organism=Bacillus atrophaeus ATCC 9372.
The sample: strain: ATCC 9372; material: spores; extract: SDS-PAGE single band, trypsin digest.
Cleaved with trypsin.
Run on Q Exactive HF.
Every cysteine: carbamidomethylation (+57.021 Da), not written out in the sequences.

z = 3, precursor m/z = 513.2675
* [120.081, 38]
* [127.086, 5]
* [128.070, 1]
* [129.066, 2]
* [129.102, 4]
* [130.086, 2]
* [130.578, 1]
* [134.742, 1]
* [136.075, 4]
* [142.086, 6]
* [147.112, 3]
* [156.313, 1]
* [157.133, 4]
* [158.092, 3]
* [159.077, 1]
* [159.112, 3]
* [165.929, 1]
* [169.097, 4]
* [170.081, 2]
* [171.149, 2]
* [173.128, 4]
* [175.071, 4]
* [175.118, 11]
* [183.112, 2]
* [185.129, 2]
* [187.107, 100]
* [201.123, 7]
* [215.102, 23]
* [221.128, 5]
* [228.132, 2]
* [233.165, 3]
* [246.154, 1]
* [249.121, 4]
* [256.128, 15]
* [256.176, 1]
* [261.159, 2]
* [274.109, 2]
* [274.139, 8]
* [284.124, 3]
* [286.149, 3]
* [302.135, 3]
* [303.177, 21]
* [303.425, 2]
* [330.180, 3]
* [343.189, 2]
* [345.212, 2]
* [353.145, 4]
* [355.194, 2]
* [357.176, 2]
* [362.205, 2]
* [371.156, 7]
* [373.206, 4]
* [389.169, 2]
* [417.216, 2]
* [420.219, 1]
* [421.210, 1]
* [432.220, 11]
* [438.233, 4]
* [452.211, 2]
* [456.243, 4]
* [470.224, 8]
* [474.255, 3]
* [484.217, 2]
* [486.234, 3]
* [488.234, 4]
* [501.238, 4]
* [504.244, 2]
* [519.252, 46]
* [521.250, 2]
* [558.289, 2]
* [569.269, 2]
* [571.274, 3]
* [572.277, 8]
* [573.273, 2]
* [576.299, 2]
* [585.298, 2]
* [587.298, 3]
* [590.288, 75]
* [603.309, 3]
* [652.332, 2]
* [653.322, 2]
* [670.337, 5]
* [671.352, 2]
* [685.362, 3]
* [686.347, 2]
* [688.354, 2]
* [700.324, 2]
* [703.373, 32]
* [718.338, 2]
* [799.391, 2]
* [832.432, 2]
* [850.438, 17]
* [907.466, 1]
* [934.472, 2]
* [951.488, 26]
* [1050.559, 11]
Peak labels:
- y_1, 175.118
- y_2, 246.154
- y_3, 303.177
- y_4, 432.220
- y_5, 519.252
- y_6, 590.288
- y_7, 703.373
- y_8, 850.438
- y_9, 951.488
- y_10, 1050.559
- b_2, 215.102
- b_3, 302.135
- b_4, 389.169
- b_5, 488.234
- b_6, 587.298
- b_7, 688.354
- y_1-NH3, 158.092
- y_3-NH3, 286.149
- y_5-H2O, 501.238
- y_6-H2O, 572.277
- y_7-H2O, 685.362
- y_7-NH3, 686.347
- y_8-H2O, 832.432
- b_3-H2O, 284.124
- b_4-H2O, 371.156
- b_5-H2O, 470.224
- b_7-H2O, 670.337
- a_2, 187.107
- a_3, 274.139
- GA internal, 129.066
- LA-CO internal, 157.133
- AS internal, 159.077
- VT-CO internal, 173.128
- SS internal, 175.071
- VT-H2O internal, 183.112
- LA internal, 185.129
- VT internal, 201.123
- TF-CO internal, 221.128
- FL-CO internal, 233.165
- TF internal, 249.121
- FL internal, 261.159
- TFL internal, 362.205
- VSSV internal, 373.206
- imm. F, 120.081
Interpretation: DVSSVVTFLASEGAR - very high, 99%
Formula: C66H108N18O24
Matched intensity: 80%
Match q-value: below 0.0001
From protein: 3-oxoacyl-[acyl-carrier-protein] reductase (BATR1942_05750, A0ABN3Z7Z1)
Taxon: Bacillus atrophaeus
Order taken from the database: D1-V2